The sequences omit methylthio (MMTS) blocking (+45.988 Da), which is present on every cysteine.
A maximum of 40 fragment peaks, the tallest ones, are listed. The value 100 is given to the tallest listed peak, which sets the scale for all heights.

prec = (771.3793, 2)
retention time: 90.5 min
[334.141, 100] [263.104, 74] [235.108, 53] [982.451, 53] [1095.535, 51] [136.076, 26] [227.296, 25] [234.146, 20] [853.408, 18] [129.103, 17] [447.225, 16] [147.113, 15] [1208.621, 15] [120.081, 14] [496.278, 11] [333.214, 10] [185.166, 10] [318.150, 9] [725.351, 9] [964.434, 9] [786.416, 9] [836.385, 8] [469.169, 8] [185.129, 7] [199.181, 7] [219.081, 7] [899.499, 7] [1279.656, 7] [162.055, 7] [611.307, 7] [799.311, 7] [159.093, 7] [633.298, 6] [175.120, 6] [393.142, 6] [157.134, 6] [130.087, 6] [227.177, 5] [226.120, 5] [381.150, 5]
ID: DFALLEQNDYVSK, secure, 99%
Elemental formula: C69H104N16O24; Theoretical neutral mass: 1540.7409 Da; Mass error: +2.0 ppm; Observed mass: 1540.744 Da; Order not shown by the fragments: D1-F2
Matched peaks: {"147.113": "y1", "234.146": "y2", "333.214": "y3", "496.278": "y4", "611.307": "y5", "725.351": "y6", "853.408": "y7", "982.451": "y8", "1095.535": "y9", "1208.621": "y10", "1279.656": "y11", "263.104": "b2", "334.141": "b3", "447.225": "b4", "129.103": "y1-H2O", "130.087": "y1-NH3", "836.385": "y7-NH3", "964.434": "y8-H2O", "235.108": "a2", "157.134": "internal AL-CO", "185.129": "internal AL", "199.181": "internal LL-CO", "227.177": "internal LL", "393.142": "internal NDY", "120.081": "imm. F", "136.076": "imm. Y"}

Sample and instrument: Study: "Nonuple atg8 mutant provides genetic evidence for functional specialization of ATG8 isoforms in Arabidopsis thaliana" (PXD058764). Sample species: Arabidopsis thaliana. Conditions of this sample: strain: Col-0; material: seedlings, 7-day-old; extract: streptavidin pull-down of biotinylated proteins, on-bead trypsin digest. Digestion of the proteins employed trypsin. These are HCD spectra acquired on Orbitrap Exploris 480.